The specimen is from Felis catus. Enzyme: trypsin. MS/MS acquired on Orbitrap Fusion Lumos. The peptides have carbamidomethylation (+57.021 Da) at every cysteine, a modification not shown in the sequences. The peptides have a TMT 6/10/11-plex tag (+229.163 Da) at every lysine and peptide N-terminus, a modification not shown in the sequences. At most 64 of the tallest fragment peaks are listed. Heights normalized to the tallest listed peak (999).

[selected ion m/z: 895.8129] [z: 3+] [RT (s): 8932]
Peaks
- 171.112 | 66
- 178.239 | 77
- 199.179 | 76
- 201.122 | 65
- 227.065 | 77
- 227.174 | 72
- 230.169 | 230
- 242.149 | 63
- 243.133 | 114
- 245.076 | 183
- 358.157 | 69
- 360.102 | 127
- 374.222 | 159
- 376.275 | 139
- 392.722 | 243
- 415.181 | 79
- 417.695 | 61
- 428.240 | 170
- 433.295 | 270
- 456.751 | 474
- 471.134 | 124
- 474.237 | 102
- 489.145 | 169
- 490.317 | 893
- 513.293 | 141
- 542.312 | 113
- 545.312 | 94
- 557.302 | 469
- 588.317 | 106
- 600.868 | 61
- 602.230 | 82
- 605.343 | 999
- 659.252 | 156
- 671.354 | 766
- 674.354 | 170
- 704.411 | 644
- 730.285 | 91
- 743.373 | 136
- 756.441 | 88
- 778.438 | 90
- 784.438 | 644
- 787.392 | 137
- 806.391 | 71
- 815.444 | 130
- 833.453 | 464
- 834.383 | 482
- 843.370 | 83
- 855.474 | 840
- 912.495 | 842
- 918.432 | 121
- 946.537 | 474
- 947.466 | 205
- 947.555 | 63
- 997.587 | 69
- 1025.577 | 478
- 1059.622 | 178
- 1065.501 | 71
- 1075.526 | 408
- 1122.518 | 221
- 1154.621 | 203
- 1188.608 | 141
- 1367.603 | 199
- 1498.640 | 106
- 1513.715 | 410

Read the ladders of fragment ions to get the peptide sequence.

The neutral mass calculated from the precursor m/z 895.8129 and charge 3+ is 2684.417 Da.

y series | from C-terminus | start H2O + H+ (19.018):
y1 376.275: +357.257 = K(+229.16)
y2 433.295: +57.020 = G
y3 490.317: +57.022 = G
y4 605.343: +115.026 = possibly D
y5 704.411: +99.068 = V
y6 833.453: +129.042 = E
y7 946.537: +113.084 = L/I
y8 1059.622: +113.085 = L/I
Taking the last y ion from MH+ leaves 1625.80 = a gap of unknown composition

Beginning at a proton (1.007), read the b ions from the N-terminus:
b2 374.222: +373.215 = a gap (could be G + S, after taking off the terminal +229.16, in either order)
b4 542.312: +168.090 = a gap (could be A + P, in either order)
b5 671.354: +129.042 = E
b6 784.438: +113.084 = L/I
b7 855.474: +71.036 = A
b8 912.495: +57.021 = G
b9 1025.577: +113.082 = L/I
b10 1154.621: +129.044 = E
b? 1513.715: +359.094 = a gap of unknown composition

Between the cleavages of b 1513.715 and y 1059.622, by the precursor mass: 113.09 = L/I

The steps fix <gap 373.215><gap 168.090>ELAGLE<gap 359.094>LLLEV<gap 115.026>GGK, where a mass stands for residues that they leave open. L = Leu or Ile.

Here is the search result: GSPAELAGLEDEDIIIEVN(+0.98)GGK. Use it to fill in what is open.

373.215 Da is (+229.16)-GS, whose residues add up to 373.216.
168.090 Da is PA, whose residues add up to 168.090.
359.094 Da is DED, whose residues add up to 359.096.
115.026 Da is N(+0.98), whose residues add up to 115.027.
Peptide mass: 2684.416 Da (calculated).

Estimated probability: 99%
Labelled peaks: {"171.11": "int. GL", "199.18": "int. II-CO", "227.07": "int. ED-H2O", "227.17": "int. II", "230.17": "tag ion", "242.15": "int. LAG", "243.13": "int. EL", "245.08": "int. ED", "358.16": "int. LED", "360.10": "int. DED", "374.22": "b(2)+", "376.28": "y(1)+", "415.18": "int. GLED", "433.30": "y(2)+", "489.15": "int. EDED", "490.32": "y(3)+", "542.31": "b(4)+", "588.32": "y(4)-NH3+", "605.34": "y(4)+", "671.35": "b(5)+", "704.41": "y(5)+", "756.44": "a(6)+", "784.44": "b(6)+", "815.44": "y(6)-H2O+", "833.45": "y(6)+", "855.47": "b(7)+", "912.50": "b(8)+", "946.54": "y(7)+", "997.59": "a(9)+", "1025.58": "b(9)+", "1059.62": "y(8)+", "1154.62": "b(10)+", "1513.72": "b(13)+"}